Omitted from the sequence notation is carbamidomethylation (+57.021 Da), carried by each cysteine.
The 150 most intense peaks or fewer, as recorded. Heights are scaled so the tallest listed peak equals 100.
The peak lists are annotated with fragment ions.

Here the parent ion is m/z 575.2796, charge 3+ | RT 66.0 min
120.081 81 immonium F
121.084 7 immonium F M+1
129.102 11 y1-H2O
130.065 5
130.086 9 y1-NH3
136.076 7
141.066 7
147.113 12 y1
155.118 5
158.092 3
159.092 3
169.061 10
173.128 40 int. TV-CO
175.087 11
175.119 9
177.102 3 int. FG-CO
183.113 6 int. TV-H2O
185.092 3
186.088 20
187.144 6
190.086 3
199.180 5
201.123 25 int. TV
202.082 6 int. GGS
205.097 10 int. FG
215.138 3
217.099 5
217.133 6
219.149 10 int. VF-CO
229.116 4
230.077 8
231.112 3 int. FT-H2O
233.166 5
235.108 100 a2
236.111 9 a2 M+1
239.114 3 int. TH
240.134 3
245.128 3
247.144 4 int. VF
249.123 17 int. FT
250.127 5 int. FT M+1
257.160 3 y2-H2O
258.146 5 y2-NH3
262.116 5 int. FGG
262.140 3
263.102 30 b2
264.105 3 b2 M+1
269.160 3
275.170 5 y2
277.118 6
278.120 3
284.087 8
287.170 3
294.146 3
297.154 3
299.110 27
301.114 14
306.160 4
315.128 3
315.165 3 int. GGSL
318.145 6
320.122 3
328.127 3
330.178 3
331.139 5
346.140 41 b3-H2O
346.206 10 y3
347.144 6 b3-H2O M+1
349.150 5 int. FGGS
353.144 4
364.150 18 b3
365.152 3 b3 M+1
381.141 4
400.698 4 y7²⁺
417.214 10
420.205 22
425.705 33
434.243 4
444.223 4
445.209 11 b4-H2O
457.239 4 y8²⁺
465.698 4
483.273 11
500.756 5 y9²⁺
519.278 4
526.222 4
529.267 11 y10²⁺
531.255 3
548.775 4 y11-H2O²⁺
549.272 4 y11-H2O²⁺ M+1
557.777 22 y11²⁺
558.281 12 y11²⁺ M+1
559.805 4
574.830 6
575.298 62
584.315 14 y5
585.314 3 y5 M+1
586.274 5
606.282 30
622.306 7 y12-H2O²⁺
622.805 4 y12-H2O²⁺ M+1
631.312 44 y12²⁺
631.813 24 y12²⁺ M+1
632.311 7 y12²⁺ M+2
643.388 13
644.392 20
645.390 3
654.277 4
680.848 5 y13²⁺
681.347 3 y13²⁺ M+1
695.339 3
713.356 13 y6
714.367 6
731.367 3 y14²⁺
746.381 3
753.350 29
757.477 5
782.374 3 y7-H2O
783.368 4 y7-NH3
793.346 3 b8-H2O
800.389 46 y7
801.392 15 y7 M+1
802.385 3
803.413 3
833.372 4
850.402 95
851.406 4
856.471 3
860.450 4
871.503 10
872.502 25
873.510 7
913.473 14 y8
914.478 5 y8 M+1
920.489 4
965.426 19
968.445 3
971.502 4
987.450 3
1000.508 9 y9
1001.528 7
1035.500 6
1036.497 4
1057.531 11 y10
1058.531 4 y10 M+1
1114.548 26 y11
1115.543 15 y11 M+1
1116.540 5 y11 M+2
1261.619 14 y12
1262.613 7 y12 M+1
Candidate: DFTVFGGSLSETHAQK 0.99
Elemental formula: C76H114N20O26; Calculated monoisotopic mass: 1722.8213 Da; Precursor mass error: -2.5 ppm; Share of listed intensity explained: 54%; Observed mass: 1722.817 Da; Order taken from the database: D1-F2, T12-H13

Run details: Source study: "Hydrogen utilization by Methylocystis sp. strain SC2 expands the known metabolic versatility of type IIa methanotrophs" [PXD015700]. The sample analysed here came from Methylocystis hydrogenophila. Sample conditions: strain: SC2; material: cells. The digestion used trypsin. The instrument was Q Exactive.